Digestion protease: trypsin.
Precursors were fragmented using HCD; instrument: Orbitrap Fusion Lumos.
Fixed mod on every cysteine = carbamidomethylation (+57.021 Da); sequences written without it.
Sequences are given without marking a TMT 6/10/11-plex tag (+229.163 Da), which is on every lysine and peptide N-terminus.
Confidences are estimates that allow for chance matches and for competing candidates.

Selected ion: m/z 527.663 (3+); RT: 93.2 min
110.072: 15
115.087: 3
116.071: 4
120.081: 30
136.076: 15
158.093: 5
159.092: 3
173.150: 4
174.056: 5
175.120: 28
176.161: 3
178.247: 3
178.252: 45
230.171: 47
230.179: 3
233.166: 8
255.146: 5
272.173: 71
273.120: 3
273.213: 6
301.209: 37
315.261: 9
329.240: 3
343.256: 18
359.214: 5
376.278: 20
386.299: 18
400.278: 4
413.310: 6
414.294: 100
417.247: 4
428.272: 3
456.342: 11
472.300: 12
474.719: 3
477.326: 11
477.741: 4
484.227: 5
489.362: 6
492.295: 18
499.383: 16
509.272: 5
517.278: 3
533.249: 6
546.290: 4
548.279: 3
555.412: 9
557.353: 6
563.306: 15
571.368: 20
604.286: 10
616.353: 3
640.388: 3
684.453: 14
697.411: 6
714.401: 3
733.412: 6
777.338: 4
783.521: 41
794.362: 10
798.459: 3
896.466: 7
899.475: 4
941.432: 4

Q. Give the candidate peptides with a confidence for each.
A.
1) EIVIVTGYTK, 99%

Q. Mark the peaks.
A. 136.08 Y immonium, 230.17 tag ion, 359.21 b_1, 376.28 y_1, 472.30 b_2, 477.33 y_2, 571.37 b_3, 640.39 y_3, 684.45 b_4, 697.41 y_4, 783.52 b_5, 798.46 y_5

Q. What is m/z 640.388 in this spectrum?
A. The m/z 640.388 peak is y_3, meaning the last 3 residues (YTK), charge 1+.

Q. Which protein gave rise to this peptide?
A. aspartate kinase (Dhaf_3243, B8G1K9), residues 193 to 202.

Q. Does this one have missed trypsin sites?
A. No site was missed.

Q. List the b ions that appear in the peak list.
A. b1, b2, b3, b4 and b5.